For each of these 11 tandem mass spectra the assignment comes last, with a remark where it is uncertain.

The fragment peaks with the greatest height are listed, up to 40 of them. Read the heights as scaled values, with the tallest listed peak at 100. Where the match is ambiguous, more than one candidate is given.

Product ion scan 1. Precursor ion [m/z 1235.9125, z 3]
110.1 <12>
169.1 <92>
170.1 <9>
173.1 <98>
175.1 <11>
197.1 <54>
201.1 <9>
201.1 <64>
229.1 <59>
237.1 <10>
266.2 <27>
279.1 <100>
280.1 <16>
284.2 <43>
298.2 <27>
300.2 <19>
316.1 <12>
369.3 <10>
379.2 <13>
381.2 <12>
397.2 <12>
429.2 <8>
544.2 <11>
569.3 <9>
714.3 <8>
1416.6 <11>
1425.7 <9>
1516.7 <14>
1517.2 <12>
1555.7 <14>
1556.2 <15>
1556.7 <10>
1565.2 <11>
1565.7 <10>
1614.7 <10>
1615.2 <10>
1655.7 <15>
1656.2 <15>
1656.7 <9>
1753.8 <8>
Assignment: no confident match

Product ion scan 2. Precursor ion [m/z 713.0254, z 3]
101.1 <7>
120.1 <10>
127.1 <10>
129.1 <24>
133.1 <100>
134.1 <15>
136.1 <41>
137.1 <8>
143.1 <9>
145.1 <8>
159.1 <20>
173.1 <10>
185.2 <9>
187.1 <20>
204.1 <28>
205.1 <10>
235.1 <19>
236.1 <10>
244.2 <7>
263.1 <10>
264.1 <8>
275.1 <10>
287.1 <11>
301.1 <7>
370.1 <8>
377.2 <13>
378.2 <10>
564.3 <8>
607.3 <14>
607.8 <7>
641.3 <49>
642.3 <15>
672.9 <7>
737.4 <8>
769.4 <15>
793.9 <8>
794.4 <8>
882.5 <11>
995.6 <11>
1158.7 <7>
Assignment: none found

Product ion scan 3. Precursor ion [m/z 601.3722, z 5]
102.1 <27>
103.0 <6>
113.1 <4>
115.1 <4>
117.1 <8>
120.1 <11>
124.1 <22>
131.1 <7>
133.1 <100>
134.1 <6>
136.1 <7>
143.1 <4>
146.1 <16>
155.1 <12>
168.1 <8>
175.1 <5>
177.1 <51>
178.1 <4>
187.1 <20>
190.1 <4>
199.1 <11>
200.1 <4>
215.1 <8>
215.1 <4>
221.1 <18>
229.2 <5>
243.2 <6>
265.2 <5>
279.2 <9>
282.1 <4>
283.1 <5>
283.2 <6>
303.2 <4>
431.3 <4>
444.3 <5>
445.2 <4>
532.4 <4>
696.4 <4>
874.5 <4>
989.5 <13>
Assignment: no peptide assigned

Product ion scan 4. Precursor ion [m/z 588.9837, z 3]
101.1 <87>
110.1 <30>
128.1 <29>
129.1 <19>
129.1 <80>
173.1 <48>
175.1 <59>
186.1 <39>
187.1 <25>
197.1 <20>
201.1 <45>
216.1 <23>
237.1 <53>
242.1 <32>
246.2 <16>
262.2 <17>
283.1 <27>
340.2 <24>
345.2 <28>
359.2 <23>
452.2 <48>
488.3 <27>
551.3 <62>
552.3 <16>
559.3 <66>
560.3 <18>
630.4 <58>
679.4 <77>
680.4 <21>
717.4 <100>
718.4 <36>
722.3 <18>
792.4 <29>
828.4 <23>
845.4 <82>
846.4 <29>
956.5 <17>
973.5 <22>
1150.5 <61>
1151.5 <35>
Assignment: not identified

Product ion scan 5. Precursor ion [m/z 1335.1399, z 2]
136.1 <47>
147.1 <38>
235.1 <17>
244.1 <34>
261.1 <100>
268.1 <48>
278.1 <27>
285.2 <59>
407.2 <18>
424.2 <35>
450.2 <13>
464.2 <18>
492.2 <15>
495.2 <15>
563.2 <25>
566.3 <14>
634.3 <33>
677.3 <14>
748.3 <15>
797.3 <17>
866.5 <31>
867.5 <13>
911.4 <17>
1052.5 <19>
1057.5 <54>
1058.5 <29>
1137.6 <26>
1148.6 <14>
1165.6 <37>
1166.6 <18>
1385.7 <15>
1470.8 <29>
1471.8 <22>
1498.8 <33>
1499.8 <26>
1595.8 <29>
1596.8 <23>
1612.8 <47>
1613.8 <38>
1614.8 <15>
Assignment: no reliable match

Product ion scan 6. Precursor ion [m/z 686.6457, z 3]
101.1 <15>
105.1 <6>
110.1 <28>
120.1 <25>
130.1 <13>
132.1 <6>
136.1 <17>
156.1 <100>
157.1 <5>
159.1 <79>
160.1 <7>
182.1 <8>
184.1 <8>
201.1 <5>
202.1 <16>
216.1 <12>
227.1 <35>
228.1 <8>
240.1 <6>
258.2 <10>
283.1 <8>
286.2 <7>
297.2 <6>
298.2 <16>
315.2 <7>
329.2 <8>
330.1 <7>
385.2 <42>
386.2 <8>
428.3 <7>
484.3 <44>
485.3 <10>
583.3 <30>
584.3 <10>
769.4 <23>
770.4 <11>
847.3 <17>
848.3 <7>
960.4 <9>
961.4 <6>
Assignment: unidentified

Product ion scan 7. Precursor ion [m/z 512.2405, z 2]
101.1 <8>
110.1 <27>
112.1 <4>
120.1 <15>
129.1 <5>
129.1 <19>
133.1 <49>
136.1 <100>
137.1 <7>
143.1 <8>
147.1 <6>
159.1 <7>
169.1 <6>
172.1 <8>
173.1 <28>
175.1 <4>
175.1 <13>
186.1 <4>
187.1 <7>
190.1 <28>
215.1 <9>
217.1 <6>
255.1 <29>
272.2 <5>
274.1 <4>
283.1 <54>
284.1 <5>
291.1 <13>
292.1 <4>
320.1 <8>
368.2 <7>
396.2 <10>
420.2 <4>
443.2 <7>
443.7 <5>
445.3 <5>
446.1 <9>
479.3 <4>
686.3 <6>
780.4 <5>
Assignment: no peptide assigned

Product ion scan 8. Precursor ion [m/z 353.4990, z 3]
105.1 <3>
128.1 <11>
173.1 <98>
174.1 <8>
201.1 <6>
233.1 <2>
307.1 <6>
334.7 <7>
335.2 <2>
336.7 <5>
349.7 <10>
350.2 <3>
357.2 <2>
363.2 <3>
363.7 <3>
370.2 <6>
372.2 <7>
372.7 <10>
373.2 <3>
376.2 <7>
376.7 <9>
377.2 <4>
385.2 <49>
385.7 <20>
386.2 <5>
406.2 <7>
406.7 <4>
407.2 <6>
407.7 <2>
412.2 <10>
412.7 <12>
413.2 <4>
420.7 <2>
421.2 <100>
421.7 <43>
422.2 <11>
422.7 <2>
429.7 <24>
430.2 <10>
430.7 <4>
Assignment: no reliable match

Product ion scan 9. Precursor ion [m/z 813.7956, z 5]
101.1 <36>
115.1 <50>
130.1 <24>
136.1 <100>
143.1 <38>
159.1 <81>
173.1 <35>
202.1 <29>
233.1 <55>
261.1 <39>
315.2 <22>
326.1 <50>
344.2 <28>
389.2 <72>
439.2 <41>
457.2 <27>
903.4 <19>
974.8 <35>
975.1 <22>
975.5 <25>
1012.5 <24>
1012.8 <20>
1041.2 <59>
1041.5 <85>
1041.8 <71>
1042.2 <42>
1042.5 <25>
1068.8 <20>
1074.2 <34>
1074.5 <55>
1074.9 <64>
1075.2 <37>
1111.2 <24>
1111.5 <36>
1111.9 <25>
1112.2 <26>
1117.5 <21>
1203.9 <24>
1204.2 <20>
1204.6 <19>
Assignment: no reliable match

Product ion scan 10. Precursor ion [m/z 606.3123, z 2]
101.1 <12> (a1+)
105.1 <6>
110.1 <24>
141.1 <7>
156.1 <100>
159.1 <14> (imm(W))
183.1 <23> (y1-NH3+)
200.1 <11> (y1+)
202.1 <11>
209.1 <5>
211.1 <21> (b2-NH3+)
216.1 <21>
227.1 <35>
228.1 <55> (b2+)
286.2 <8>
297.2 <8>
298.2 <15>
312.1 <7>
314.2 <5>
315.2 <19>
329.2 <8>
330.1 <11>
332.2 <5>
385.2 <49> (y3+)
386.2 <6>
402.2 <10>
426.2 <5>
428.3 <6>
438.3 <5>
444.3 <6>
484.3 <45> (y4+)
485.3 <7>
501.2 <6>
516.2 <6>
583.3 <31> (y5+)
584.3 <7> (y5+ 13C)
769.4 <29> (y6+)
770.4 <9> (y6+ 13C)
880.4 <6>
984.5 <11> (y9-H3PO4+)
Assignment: KVITWVVGQT(ph) isolated at M+1 - confident
Mods: phosphorylation on T10; Molecular formula: C53H88N13O17P

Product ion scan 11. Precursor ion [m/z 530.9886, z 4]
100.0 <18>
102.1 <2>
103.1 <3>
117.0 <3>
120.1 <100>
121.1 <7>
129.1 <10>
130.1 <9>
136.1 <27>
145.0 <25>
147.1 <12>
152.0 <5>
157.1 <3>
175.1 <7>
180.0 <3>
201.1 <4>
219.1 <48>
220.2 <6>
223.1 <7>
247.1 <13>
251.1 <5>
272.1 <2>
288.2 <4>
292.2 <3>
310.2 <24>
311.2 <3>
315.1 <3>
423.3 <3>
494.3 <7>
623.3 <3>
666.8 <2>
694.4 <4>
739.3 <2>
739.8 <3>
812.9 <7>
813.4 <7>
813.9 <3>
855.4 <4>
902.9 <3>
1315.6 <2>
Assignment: unassigned

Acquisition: The biological material was derived from Oryza sativa. The study asks how the rice NAC transcription factor ONAC023 is moved into the nucleus under drought and heat stress. Anti-FLAG immunoprecipitation followed by mass spectrometry was done on seedlings of a line overexpressing FLAG-tagged ONAC023 and on wild-type seedlings, after drought or heat stress, in two repeats, to find interacting proteins. Source instrument: LTQ Orbitrap Velos. MS2 resolution: low (0.5 m/z tolerance).